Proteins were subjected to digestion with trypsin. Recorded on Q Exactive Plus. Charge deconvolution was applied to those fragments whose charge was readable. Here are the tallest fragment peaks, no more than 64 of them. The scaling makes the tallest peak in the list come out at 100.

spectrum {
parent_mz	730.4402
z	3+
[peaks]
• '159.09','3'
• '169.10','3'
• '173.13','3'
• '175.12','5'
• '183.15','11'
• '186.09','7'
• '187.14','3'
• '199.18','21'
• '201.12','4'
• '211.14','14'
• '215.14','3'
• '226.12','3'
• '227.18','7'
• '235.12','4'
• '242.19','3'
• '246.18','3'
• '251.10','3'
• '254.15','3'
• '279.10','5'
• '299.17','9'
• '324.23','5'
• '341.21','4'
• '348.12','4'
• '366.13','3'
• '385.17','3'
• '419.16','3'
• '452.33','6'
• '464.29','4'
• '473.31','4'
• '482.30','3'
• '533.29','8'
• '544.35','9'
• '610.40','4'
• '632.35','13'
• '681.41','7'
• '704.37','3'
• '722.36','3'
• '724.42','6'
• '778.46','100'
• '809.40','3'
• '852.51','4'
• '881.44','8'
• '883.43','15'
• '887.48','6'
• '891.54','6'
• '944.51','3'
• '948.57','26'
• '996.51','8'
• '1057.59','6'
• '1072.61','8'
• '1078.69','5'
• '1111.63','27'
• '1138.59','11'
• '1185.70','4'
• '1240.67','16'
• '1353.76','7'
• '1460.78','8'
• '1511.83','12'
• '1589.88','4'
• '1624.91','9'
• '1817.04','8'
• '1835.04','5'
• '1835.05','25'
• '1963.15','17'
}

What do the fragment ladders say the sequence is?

The precursor sits at m/z 730.4402 with charge 3+, so the neutral mass is 2188.299 Da.

y series from the C-terminal end, starting value H2O + H+ (19.018):
y2 246.18: +227.16 = a gap (could be K + V, in either order)
y4 473.31: +227.13 = a gap (could be A + R, or L/I + N, or Q + V, in either order)
y5 544.35: +71.04 = A
y6 681.41: +137.06 = H
y7 778.46: +97.05 = P
y8 891.54: +113.08 = L/I
y9 948.57: +57.03 = G
y10 1111.63: +163.06 = Y
y11 1240.67: +129.04 = E
y12 1353.76: +113.09 = L/I
y14 1511.83: +158.07 = a gap (could be A + S, or G + T, in either order)
y15 1624.91: +113.08 = L/I
y17 1835.05: +210.14 = a gap (could be L/I + P, in either order)
y18 1963.15: +128.10 = K
Remaining mass between the last y ion and MH+: 226.16 = maybe L/I + L/I

From a start of one proton (1.007), the b ions read from the N-terminal end:
b2 227.18: +226.17 = maybe L/I + L/I
b4 452.33: +225.15 = a gap (could be K + P, in either order)
b(n) 1078.69: +626.36 = an unassigned stretch

Across the two ladders, b 452.33 to the complement of y 1835.05: 97.07 = P
Across the two ladders, b 452.33 to the complement of y 1624.91: 113.07 = L/I

The steps fix [gap 226.17]KPLL[gap 158.07]LEYGLPHA[gap 227.13][gap 227.16], where a mass stands for residues that they leave open. I and L are not distinguished.

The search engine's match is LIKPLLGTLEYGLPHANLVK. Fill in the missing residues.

226.17 = LI (calculated 226.168)
158.07 = GT (calculated 158.069)
227.13 = NL (calculated 227.127)
227.16 = VK (calculated 227.163)
Calculated mass 2188.298 Da; observed 2188.299 Da.

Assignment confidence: near certain
Interpreted peaks:
  246.18 y2
  473.31 y4
  544.35 y5
  681.41 y6
  341.21 y6^2
  778.46 y7
  891.54 y8
  948.57 y9
  1111.63 y10
  1240.67 y11
  1353.76 y12
  1511.83 y14
  1624.91 y15
  1835.05 y17
  1963.15 y18
  227.18 b2
  452.33 b4
  1078.69 b10
  1817.04 y17-H2O
  199.18 a2
  183.15 internal PL-CO
  186.09 internal AN
  187.14 internal TL-CO
  211.14 internal PL
  215.14 internal TL
  235.12 internal PH
  242.19 internal IK
  299.17 internal ANL
  324.23 internal PLL
  482.30 internal PLLGT
  533.29 internal PHANL
  632.35 internal PHANLV